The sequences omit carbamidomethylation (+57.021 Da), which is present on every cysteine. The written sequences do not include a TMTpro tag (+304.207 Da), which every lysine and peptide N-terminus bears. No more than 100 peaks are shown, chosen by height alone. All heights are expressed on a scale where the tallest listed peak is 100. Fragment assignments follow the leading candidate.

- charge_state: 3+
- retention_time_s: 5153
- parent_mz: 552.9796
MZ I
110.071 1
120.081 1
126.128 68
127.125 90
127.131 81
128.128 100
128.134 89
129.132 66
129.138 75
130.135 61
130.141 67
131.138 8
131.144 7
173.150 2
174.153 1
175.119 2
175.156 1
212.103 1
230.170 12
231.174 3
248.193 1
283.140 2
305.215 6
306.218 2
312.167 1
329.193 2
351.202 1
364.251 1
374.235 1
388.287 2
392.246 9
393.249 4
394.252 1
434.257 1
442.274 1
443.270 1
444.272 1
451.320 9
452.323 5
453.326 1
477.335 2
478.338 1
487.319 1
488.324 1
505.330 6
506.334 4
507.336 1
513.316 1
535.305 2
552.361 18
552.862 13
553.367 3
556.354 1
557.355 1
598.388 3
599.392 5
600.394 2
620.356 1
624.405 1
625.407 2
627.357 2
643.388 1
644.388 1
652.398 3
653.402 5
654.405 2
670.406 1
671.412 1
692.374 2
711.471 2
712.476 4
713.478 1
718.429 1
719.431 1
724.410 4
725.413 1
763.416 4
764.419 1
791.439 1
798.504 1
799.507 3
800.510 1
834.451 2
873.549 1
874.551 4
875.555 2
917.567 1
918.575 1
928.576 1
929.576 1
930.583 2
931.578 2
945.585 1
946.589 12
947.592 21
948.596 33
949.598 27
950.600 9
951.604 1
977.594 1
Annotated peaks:
175.119,y(1) +R
329.193,y(3) +PG
442.274,y(4) +I
513.316,y(5) +A
627.357,y(6) +N
724.410,y(7) +P
434.257,b(1) +E
535.305,b(2) +T
763.416,b(4) +ID
834.451,b(5) +A
312.167,y(3)-NH3
305.215,whole tag
126.128,reporter ion
127.125,reporter ion
127.131,reporter ion
128.128,reporter ion
128.134,reporter ion
129.132,reporter ion
129.138,reporter ion
130.135,reporter ion
130.141,reporter ion
131.138,reporter ion
131.144,reporter ion
306.218,whole tag isotope
725.413,y(7) isotope
764.419,b(4) isotope
Call: ETIDAVPNAIPGR, 90%
Calculated monoisotopic mass: 1655.9167 Da | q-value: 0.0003 | Source protein: BUB3-interacting and GLEBS motif-containing protein ZNF207 (ZNF207, O43670) | Organism: Homo sapiens | Residues the ladder does not order: I3-D4, P11-G12

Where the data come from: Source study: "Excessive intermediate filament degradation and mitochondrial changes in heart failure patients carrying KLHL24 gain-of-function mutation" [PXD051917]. Sample source (organism): Homo sapiens. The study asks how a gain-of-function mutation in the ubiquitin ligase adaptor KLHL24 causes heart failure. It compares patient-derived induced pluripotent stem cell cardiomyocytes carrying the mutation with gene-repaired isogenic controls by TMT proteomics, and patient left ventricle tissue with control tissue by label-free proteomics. Protease for the digest: trypsin. The mass spectrometer used was Orbitrap Exploris 480, with HCD as the fragmentation method.